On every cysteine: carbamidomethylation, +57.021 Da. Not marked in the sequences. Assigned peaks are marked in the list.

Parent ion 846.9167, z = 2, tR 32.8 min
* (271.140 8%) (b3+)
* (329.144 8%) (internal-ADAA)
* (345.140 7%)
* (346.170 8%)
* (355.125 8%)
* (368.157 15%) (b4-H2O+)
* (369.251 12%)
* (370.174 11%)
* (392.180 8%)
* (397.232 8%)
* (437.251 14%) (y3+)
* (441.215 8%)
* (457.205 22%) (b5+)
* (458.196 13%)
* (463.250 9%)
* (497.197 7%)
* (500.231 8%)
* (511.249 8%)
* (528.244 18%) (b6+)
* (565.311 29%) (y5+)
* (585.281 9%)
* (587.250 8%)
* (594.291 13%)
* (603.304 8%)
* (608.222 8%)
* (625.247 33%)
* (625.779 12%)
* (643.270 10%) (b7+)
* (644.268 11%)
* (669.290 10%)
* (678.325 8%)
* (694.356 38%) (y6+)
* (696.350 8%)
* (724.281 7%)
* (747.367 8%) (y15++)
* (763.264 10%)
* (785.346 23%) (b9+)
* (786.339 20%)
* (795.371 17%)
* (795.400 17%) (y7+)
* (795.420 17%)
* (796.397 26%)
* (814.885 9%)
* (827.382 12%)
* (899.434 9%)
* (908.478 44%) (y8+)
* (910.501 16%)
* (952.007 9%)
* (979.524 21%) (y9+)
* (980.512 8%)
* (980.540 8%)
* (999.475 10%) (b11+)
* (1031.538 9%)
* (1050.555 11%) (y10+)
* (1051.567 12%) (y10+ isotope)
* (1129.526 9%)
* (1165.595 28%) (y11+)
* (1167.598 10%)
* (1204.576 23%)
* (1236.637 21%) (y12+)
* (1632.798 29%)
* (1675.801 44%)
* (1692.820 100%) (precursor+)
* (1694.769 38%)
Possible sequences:
1) AQADAADAALTEAGYVR: 99%
Calculated monoisotopic mass: 1691.8115 Da
Precursor error: +4.4 ppm
Explained intensity: 44%
Backbone bonds with an ion: 11 of 16
Source protein: Coproporphyrinogen-III oxidase (hemN, A0A0H3C9G8)
Protein positions: 268-284
Organism: Caulobacter vibrioides
Specificity: one end was not made by the enzyme
Stretches of unproven order: A1-Q2, D4-A5, A13-G14, Y15-R17

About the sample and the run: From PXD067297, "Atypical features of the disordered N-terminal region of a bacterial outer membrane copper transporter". Organism: Caulobacter vibrioides NA1000. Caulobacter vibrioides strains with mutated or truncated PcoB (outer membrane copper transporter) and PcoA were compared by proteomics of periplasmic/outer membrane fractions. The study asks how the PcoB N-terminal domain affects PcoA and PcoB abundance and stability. Sample conditions: strain: NA1000; medium: PYE. The digest was prepared with trypsin. Measurements were performed with timsTOF Pro as the instrument.